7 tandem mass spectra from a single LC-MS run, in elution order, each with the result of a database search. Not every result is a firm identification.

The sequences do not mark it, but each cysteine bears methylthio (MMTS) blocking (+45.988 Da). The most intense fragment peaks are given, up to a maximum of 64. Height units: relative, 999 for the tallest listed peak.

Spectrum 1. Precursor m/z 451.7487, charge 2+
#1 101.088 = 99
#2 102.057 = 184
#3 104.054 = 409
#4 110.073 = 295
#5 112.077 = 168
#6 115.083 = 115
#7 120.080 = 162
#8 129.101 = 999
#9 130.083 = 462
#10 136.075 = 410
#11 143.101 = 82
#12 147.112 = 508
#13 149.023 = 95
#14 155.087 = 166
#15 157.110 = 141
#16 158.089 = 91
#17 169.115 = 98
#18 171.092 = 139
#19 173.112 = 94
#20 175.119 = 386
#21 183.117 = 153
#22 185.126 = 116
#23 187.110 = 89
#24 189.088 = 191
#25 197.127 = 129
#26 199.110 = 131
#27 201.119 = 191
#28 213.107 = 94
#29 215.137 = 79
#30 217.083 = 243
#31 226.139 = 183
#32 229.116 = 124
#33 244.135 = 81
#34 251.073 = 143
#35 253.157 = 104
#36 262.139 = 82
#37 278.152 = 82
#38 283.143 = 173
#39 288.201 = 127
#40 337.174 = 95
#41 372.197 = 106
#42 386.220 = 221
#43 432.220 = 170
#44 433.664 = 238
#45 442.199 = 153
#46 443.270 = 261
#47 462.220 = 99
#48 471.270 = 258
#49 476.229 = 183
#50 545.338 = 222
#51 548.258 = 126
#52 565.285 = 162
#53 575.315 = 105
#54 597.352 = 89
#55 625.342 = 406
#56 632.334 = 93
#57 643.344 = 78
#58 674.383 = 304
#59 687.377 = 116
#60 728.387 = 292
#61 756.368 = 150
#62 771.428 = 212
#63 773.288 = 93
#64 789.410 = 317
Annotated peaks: 104.054 [imm. M]; 129.101 [y1-H2O]; 130.083 [y1-NH3]; 147.112 [y1]; 278.152 [y2]; 372.197 [b3]; 432.220 [y4]; 443.270 [a4]; 471.270 [b4]; 625.342 [b6]; 728.387 [y7-H2O]; 756.368 [b7]
Possible sequences:
1. RTNVPGMK, 55%
2. none of these, 45%

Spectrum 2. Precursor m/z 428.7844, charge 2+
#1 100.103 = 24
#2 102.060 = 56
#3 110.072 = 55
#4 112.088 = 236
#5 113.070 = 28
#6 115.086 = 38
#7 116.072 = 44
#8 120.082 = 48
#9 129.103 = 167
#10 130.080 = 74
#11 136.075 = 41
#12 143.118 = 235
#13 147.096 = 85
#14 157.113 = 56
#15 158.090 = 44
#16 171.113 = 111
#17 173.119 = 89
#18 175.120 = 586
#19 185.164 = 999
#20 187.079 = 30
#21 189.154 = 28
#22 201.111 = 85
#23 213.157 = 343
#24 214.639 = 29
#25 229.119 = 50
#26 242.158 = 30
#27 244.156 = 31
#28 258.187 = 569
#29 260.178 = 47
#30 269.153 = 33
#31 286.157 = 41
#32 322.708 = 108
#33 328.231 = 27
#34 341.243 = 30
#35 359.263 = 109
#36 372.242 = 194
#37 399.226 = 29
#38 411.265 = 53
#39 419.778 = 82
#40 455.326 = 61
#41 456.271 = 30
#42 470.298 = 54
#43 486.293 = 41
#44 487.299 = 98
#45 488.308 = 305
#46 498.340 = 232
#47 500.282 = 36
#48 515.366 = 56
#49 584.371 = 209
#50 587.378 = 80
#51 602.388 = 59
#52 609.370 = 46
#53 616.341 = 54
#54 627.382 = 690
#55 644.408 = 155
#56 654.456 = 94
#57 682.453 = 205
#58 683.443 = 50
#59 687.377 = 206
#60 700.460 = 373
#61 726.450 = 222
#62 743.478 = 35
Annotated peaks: -
Possible sequences: unassigned

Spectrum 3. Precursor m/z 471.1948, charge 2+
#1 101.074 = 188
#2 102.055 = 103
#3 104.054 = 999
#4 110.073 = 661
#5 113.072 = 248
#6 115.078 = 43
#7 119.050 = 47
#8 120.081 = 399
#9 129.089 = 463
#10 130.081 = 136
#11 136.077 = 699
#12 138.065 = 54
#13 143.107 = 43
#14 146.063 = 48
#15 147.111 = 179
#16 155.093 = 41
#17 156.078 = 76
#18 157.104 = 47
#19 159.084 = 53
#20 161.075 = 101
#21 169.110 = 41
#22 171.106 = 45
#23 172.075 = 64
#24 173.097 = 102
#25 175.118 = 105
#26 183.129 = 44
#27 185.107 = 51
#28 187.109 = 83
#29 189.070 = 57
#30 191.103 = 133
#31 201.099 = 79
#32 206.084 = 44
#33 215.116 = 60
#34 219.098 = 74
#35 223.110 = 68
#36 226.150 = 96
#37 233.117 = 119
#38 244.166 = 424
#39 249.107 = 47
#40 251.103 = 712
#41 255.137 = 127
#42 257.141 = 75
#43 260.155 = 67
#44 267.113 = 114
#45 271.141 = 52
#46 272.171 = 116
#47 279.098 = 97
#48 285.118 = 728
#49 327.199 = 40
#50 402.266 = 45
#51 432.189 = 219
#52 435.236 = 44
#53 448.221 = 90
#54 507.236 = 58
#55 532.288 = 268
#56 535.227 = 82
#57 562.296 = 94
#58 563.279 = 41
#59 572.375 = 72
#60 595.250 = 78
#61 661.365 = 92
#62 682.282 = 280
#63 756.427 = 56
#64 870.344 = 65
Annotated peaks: 102.055 [imm. E]; 104.054 [imm. M]; 175.118 [y1]; 215.116 [y2-NH3]; 448.221 [y4]; 595.250 [y5]; 870.344 [y8]
Possible sequences:
1. AM(+15.99)GAM(+15.99)SEGR, 40%
2. none of these, 60%

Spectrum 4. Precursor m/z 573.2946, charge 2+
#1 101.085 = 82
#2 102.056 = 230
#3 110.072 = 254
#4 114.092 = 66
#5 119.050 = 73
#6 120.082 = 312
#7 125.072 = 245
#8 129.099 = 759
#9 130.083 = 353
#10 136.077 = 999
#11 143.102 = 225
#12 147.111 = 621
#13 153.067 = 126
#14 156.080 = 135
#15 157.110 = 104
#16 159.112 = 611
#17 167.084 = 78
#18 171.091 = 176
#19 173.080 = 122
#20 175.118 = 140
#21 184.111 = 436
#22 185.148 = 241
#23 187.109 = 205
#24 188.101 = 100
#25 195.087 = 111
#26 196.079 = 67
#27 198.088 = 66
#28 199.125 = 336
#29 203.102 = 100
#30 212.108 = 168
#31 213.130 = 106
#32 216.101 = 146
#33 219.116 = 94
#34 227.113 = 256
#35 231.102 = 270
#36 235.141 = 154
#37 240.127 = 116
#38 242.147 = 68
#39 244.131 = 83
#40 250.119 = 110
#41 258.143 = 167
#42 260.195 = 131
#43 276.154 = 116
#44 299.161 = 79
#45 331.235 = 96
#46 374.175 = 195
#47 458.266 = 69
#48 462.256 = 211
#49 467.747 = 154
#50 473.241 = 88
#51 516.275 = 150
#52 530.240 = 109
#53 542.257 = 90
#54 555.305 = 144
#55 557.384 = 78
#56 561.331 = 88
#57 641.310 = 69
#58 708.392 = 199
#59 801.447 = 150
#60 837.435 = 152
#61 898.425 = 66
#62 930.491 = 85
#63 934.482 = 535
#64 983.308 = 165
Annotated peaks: 102.056 [imm. E]; 120.082 [imm. F]; 147.111 [y1]; 184.111 [a2]; 258.143 [y2-H2O]; 276.154 [y2]; 462.256 [y4]; 467.747 [y8 2+]; 473.241 [PEFV internal]; 516.275 [y9 2+]; 561.331 [y5]; 708.392 [y6]; 837.435 [y7]; 934.482 [y8]
Possible sequences:
1. NPPEFVSVEK, 99%

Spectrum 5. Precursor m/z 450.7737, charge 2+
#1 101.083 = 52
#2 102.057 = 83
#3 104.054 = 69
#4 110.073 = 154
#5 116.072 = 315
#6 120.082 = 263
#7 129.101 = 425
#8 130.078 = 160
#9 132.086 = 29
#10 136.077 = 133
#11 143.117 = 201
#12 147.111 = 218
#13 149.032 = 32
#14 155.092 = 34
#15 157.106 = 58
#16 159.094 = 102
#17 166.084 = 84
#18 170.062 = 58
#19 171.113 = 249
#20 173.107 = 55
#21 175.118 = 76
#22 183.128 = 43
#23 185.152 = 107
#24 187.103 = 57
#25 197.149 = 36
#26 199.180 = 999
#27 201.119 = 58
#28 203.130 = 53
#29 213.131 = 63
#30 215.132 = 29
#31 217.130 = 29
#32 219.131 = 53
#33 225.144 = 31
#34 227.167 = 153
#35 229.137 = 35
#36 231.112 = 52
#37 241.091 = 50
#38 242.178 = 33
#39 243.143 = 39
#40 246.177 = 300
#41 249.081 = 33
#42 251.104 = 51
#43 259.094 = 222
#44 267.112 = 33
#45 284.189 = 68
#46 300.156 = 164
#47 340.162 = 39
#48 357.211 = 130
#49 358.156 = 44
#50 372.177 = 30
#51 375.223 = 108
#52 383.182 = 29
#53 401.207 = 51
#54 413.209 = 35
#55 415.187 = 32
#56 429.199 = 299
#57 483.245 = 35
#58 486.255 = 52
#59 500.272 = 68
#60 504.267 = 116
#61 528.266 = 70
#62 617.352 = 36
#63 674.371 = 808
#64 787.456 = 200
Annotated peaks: 129.101 [y1-H2O]; 147.111 [y1]; 199.180 [a2]; 246.177 [y2]; 300.156 [GIE internal]; 357.211 [y3-H2O]; 372.177 [IEE internal]; 375.223 [y3]; 429.199 [GIEE internal]; 486.255 [y4-H2O]; 504.267 [y4]; 617.352 [y5]; 674.371 [y6]; 787.456 [y7]
Possible sequences:
1. IIGIEEVK, 98%

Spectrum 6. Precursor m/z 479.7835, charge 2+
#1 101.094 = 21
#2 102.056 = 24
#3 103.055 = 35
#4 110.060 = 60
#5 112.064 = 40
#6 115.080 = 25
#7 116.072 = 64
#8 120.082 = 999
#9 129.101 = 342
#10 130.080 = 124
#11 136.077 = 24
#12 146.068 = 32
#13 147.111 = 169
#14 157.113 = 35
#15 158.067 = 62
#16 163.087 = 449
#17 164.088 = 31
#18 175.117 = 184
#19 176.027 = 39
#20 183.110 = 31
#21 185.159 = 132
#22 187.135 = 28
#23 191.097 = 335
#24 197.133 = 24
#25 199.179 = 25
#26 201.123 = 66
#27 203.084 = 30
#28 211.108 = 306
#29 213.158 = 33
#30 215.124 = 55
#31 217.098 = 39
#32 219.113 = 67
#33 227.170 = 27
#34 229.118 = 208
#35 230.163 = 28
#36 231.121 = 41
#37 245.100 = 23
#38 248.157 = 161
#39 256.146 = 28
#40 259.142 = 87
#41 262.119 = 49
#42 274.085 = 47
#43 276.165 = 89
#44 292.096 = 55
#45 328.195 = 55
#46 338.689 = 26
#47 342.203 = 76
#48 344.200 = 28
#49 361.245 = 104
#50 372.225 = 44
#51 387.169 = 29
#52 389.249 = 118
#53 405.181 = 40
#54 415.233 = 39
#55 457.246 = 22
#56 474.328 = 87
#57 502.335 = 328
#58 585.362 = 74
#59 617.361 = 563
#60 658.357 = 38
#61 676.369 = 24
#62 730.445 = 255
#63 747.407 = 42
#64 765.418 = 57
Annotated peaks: 102.056 [a1]; 175.117 [y1]; 201.123 [a2]; 211.108 [b2-H2O]; 229.118 [b2]; 259.142 [y2-NH3]; 276.165 [y2]; 342.203 [b3]; 372.225 [y3-NH3]; 389.249 [y3]; 502.335 [y4]; 617.361 [y5]; 730.445 [y6]
Possible sequences:
1. (+42.01)-SVIDILTR, 90%

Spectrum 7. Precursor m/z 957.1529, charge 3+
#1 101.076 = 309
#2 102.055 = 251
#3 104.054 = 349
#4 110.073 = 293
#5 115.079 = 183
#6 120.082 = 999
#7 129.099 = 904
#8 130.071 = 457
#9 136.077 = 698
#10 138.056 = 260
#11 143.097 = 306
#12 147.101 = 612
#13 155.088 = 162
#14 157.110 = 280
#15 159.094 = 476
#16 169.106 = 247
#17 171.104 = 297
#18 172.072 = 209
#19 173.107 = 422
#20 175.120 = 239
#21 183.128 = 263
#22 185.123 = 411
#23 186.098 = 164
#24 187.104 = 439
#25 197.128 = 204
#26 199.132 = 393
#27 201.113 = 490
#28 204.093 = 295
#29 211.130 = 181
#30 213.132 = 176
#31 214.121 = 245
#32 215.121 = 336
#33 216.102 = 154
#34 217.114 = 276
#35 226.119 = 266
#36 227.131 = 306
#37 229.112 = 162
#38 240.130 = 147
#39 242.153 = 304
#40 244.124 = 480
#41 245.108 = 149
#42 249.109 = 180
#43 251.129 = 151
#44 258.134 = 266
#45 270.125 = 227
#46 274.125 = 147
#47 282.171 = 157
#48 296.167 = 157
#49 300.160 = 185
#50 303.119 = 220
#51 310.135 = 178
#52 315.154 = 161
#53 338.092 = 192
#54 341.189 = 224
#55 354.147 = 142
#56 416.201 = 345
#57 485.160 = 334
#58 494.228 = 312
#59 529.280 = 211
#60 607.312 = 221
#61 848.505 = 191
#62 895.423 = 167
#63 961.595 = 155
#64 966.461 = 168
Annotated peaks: 102.055 [imm. E]; 104.054 [imm. M]; 110.073 [imm. H]; 494.228 [y4]; 607.312 [y5]; 848.505 [b8]; 961.595 [b9]
Possible sequences:
1. HLGNILSLLAESVEGDGEESLVLSMEK, 60%
2. none of these, 40%

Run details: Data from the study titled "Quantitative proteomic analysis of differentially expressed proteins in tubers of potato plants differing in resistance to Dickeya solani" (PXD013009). The sample is from Solanum tuberosum. The sample: material: tuber tissue. The proteins were cleaved with trypsin. The instrument was Q Exactive.